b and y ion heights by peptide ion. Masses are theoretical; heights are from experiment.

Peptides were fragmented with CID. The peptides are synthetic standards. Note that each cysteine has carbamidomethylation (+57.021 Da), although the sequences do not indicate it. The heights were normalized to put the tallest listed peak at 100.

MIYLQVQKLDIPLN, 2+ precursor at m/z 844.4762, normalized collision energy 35
245.1318 (1) b_2
246.1448 (1) y_2
343.1976 (48) y_3
408.1952 (1) b_3
456.2816 (4) y_4
502.7835 (1) b_8++
520.3110 (1) y_9++
521.2792 (1) b_4
559.3256 (1) b_9++
571.3086 (1) y_5
584.3402 (1) y_10++
616.8390 (1) b_10++
649.3378 (1) b_5
673.3810 (2) b_11++
684.3926 (2) y_6
721.9074 (5) b_12++
722.4139 (5) y_12++
748.4062 (2) b_6
778.4495 (5) b_13++
778.9560 (5) y_13++
812.4876 (2) y_7
876.4648 (2) b_7
940.5462 (2) y_8
1004.5598 (2) b_8
1039.6146 (1) y_9
1117.6438 (3) b_9
1167.6732 (1) y_10
1232.6708 (6) b_10
1280.7573 (1) y_11
1345.7548 (100) b_11
1442.8076 (1) b_12
1443.8206 (1) y_12
1556.9047 (1) y_13

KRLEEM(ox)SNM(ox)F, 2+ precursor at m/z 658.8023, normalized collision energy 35
285.2033 (9) b_2
313.1216 (20) y_2
398.2874 (5) b_3
402.2076 (1) b_6++
427.1646 (8) y_3
445.7237 (3) b_7++
502.7451 (13) b_8++
514.1966 (7) y_4
527.3300 (42) b_4
576.2628 (100) b_9++
594.7548 (67) y_9++
790.2746 (6) y_6
803.4080 (25) b_6
890.4400 (9) b_7
919.3172 (1) y_7
1004.4830 (28) b_8
1032.4012 (7) y_8
1151.5183 (1) b_9
1188.5023 (7) y_9

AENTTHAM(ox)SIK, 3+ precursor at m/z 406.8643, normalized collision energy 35
147.1128 (2) y_1
174.1181 (1) y_3++
201.0870 (19) b_2
260.1969 (1) y_2
283.1544 (1) y_5++
315.1299 (4) b_3
327.6457 (2) b_6++
347.2289 (1) y_3
351.6838 (2) y_6++
363.1643 (4) b_7++
402.2076 (10) y_7++
436.6820 (1) b_8++
452.7315 (7) y_8++
494.2643 (3) y_4
509.7529 (100) y_9++
517.2253 (5) b_5
565.3014 (8) y_5
574.2742 (13) y_10++
702.3604 (1) y_6
803.4080 (1) y_7
1072.4728 (1) b_10

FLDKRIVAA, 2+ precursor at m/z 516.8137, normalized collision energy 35
161.0921 (5) y_2
260.1605 (3) y_3
261.1598 (39) b_2
265.1765 (1) y_5++
329.2239 (21) y_6++
373.2445 (5) y_4
376.1867 (33) b_3
386.7374 (51) y_7++
387.2371 (51) b_6++
436.7713 (52) b_7++
443.2794 (35) y_8++
472.2898 (79) b_8++
504.2816 (2) b_4
529.3456 (18) y_5
657.4406 (66) y_6
660.3828 (8) b_5
772.4676 (100) y_7
773.4669 (41) b_6
872.5353 (15) b_7
885.5516 (3) y_8
943.5724 (1) b_8

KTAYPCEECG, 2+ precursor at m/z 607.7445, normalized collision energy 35
230.1499 (2) b_2
236.0699 (6) y_2
281.1552 (1) b_5++
301.1870 (3) b_3
361.1705 (1) b_6++
365.1125 (3) y_3
425.6918 (1) b_7++
464.2504 (76) b_4
490.2131 (2) b_8++
494.1552 (3) y_4
561.3031 (16) b_5
570.2285 (24) b_9++
654.1858 (3) y_5
721.3338 (6) b_6
751.2385 (100) y_6
850.3763 (9) b_7
914.3019 (9) y_7
979.4189 (19) b_8
985.3390 (2) y_8
1086.3867 (1) y_9
1139.4496 (1) b_9

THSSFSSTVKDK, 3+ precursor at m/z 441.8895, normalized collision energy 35
131.5735 (1) y_2++
147.1128 (5) y_1
207.0926 (1) b_4++
239.1139 (31) b_2
245.1552 (2) y_4++
262.1397 (2) y_2
295.6790 (5) y_5++
324.1428 (3) b_6++
326.1459 (3) b_3
339.1951 (6) y_6++
367.6588 (1) b_7++
382.7111 (6) y_7++
390.2347 (7) y_3
413.1779 (4) b_4
418.1827 (4) b_8++
456.2453 (5) y_8++
489.3031 (13) y_4
499.7613 (9) y_9++
543.2773 (100) y_10++
560.2463 (8) b_5
589.2778 (36) b_11++
590.3508 (14) y_5
611.8068 (5) y_11++
647.2784 (4) b_6
677.3828 (7) y_6
734.3104 (1) b_7
764.4149 (3) y_7
835.3581 (1) b_8
911.4833 (1) y_8
934.4265 (1) b_9